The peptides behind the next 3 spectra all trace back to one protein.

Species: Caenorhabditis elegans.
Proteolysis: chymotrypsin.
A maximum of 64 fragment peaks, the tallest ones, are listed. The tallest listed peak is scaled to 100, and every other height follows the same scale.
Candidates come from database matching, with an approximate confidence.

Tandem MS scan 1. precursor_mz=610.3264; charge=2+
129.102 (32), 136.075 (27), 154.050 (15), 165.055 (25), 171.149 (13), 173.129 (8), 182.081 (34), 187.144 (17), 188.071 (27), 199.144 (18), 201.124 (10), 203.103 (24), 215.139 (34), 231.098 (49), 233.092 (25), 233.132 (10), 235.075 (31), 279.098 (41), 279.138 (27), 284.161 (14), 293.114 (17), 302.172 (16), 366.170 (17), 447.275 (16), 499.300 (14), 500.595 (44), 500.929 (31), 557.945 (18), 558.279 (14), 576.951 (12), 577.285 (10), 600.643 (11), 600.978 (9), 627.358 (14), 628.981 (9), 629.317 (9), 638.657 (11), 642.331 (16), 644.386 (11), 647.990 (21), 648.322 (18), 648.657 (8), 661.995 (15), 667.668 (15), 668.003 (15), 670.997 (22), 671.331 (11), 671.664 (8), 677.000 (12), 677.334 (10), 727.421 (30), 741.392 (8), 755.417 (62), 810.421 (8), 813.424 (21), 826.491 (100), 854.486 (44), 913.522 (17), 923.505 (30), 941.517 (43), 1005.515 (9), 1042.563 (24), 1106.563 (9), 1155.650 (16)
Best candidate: ITQRQQVSM[Oxidation]L [0.99]
Fragment ions: a(2) at 187.144; b(2) at 215.139; y(2) at 279.138; y(3)-CH4SO at 302.172; y(3) at 366.170; b(4) at 499.300; b(5) at 627.358; a(6) at 727.421; b(6) at 755.417; a(7) at 826.491; b(7) at 854.486; a(8) at 913.522; b(8)-H2O at 923.505; b(8) at 941.517; y(8) at 1005.515; y(9)-CH4SO at 1042.563; y(9) at 1106.563

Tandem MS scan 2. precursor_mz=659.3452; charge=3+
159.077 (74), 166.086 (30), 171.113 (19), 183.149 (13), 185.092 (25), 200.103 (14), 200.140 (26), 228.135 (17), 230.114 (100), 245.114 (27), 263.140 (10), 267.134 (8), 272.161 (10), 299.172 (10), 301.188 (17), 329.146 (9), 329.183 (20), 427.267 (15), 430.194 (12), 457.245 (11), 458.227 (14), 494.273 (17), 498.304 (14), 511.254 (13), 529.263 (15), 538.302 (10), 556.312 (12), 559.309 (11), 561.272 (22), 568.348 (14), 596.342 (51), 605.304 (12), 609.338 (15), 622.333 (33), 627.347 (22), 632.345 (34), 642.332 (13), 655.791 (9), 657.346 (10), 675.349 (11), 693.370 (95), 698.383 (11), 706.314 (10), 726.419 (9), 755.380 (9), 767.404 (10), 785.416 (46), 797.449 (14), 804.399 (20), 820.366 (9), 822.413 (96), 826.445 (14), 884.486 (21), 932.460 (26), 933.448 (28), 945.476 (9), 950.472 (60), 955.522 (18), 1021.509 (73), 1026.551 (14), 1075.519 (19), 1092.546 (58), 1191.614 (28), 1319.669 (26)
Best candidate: SAAVEAKQVAAQEAQRATF [0.99]
Fragment ions: b(2) at 159.077; y(1) at 166.086; int AV at 171.113; int AQ at 200.103; int AK at 200.140; int QV at 228.135; b(3) at 230.114; y(2) at 267.134; int QVA at 299.172; a(4) at 301.188; int AQE at 329.146; b(4) at 329.183; int AKQV at 427.267; b(5) at 458.227; y(4) at 494.273; y(9) 2+ at 511.254; b(6) at 529.263; y(5)-NH3 at 605.304; y(5) at 622.333; b(13) 2+ at 642.332; y(6) at 693.370; b(8)-H2O at 767.404; b(8) at 785.416; y(7)-H2O at 804.399; y(7) at 822.413; b(9) at 884.486; y(8)-H2O at 932.460; y(8)-NH3 at 933.448; y(8) at 950.472; b(10) at 955.522; y(9) at 1021.509; b(11) at 1026.551; y(10)-NH3 at 1075.519; y(10) at 1092.546; y(11) at 1191.614; y(12) at 1319.669

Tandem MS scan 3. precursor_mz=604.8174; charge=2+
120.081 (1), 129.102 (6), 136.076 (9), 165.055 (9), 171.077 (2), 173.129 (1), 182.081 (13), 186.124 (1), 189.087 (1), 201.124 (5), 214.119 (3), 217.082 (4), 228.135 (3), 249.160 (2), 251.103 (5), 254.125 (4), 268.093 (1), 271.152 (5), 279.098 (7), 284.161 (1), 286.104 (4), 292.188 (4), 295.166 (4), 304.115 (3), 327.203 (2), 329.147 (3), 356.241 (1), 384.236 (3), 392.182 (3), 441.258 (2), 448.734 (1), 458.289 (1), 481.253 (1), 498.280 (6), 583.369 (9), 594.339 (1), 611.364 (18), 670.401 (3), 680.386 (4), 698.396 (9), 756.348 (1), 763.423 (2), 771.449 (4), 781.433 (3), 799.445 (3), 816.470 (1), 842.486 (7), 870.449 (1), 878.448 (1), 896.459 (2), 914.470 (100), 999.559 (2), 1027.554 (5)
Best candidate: NRIGGLSTDLY [0.99]
Fragment ions: imm Y at 136.076; int ST-H2O at 171.077; int LS-CO at 173.129; y(1) at 182.081; int ST at 189.087; int LS at 201.124; int TD at 217.082; int IGG at 228.135; b(2)-NH3 at 254.125; b(2) at 271.152; int STD-H2O at 286.104; y(2) at 295.166; int STD at 304.115; a(3) at 356.241; b(3) at 384.236; y(3)-H2O at 392.182; b(4) at 441.258; b(9)-H2O 2+ at 448.734; b(5)-NH3 at 481.253; b(5) at 498.280; a(6) at 583.369; b(6)-NH3 at 594.339; b(6) at 611.364; a(7) at 670.401; b(7)-H2O at 680.386; b(7) at 698.396; a(8) at 771.449; b(8)-H2O at 781.433; b(8) at 799.445; b(9)-H2O at 896.459; b(9) at 914.470; a(10) at 999.559; b(10) at 1027.554

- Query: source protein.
  Mitochondrial prohibitin complex protein 2 (phb-2, P50093).

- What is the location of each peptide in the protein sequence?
  NRIGGLSTDLY (53-63), ITQRQQVSML (153-162), SAAVEAKQVAAQEAQRATF (193-211).

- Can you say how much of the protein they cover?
  14% coverage, from 40 of 294 residues.